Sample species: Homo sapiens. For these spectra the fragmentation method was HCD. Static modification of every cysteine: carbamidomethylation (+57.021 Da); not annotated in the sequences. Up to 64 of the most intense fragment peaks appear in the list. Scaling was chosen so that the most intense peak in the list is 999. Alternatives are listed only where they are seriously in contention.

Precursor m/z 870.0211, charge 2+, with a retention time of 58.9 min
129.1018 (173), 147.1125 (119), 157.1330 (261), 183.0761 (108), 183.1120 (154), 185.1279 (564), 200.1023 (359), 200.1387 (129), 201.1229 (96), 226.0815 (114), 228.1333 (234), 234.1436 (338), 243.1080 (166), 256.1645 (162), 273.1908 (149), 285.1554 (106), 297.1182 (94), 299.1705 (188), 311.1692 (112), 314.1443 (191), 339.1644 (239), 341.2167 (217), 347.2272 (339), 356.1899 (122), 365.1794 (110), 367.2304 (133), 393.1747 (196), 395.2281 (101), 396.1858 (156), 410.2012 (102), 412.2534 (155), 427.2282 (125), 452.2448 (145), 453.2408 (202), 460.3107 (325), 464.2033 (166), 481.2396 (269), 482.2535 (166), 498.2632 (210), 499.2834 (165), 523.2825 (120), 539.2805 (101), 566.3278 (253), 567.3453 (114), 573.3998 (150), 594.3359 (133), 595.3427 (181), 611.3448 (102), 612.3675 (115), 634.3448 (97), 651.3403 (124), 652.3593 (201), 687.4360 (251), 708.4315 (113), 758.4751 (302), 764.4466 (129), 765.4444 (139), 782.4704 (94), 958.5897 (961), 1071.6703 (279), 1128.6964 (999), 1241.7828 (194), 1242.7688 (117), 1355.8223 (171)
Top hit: LAAQNLGISLANLLLSK, probability 0.99
Modified residues: none; Theoretical neutral mass: 1738.0353 Da; Precursor mass error: -4.4 ppm; Matched intensity: 66%; Source protein: Porphobilinogen deaminase (HMBS, P08397); Position in protein: 329-345; Measured neutral mass: 1738.028 Da; Order not fixed by the main ion series: L1-A2, S9-L10
Assignments:
147.1125	y1 +K
234.1436	y2 +S
347.2272	y3 +L
460.3107	y4 +L
573.3998	y5 +L
687.4360	y6 +N
758.4751	y7 +A
958.5897	y9 +SL
1071.6703	y10 +I
1128.6964	y11 +G
1241.7828	y12 +L
1355.8223	y13 +N
185.1279	b2 +LA
256.1645	b3 +A
498.2632	b5 +QN
611.3448	b6 +L
129.1018	y1-H2O
481.2396	b5-NH3
651.3403	b7-NH3
157.1330	a2
183.1120	internal IS-H2O
200.1023	internal AQ
200.1387	internal NL-CO
201.1229	internal IS
228.1333	internal NL
243.1080	internal QN
285.1554	internal NLG
299.1705	internal LAN
314.1443	internal AQN
341.2167	internal NLL
356.1899	internal QNL
412.2534	internal LANL
427.2282	internal AQNL